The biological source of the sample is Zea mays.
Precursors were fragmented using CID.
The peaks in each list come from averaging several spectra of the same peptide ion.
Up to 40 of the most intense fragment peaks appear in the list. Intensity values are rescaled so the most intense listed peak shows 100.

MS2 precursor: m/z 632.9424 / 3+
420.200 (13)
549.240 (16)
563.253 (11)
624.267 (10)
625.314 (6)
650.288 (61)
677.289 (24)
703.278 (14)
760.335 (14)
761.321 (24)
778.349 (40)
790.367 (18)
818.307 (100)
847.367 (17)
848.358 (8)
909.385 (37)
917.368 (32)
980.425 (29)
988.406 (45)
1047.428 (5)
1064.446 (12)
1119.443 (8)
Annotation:
- y4, 420.200
- y5, 549.240
- b12++, 624.267
- y6, 650.288
- b7, 703.278
- y7-H2O, 760.335
- y7-NH3, 761.321
- y7, 778.349
- b8, 818.307
- y8, 909.385
- b9, 917.368
- y9, 980.425
- b10, 988.406
- b11, 1119.443
Top candidate: KSDADGEDVAMQTEESGK (0.99)
Modified residues: none; Calculated monoisotopic mass: 1895.8055 Da; Matched intensity: 81%; Backbone bonds with an ion: 8 of 17